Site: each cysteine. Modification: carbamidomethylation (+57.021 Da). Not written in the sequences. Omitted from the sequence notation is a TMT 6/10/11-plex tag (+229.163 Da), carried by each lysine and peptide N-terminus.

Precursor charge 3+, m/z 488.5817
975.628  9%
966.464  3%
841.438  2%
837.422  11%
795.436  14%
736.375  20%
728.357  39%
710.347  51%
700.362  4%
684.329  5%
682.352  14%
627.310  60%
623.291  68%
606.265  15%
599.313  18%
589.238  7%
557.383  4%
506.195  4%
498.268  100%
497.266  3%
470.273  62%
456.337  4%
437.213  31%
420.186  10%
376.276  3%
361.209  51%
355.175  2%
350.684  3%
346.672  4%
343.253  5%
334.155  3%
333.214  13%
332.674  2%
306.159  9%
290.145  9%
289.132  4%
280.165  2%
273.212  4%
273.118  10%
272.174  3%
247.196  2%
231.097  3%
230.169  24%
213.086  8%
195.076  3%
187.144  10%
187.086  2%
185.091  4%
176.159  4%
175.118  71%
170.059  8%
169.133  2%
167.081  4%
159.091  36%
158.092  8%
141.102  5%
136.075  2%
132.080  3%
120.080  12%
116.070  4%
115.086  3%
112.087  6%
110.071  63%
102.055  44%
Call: MHETIWFDR
Estimated confidence: 99%
PTMs: only the fixed ones; Mass error: +0.2 ppm; Bond coverage: 8 of 8; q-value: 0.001; Taxon: Nematostella vectensis; Measured neutral mass: 1462.723 Da; Order not shown by the fragments: none
Fragment ions: 102.055 immonium E; 110.071 immonium H; 112.087 immonium R-NH3; 120.080 immonium F; 158.092 y1-NH3; 159.091 immonium W; 175.118 y1; 213.086 ET-H2O internal; 230.169 intact tag; 231.097 ET internal; 273.118 y2-NH3; 290.145 y2; 306.159 WF-CO internal; 333.214 a1; 334.155 WF internal; 361.209 b1; 420.186 y3-NH3; 437.213 y3; 470.273 a2; 498.268 b2; 599.313 a3; 606.265 y4-NH3; 623.291 y4; 627.310 b3; 700.362 a4; 710.347 b4-H2O; 728.357 b4; 736.375 y5; 837.422 y6; 841.438 b5; 966.464 y7

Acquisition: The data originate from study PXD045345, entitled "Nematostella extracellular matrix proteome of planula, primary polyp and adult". The sample material stems from Nematostella vectensis. Conditions of this sample: material: decellularized mesoglea (extracellular matrix). The protease here was trypsin. Source instrument: Q Exactive.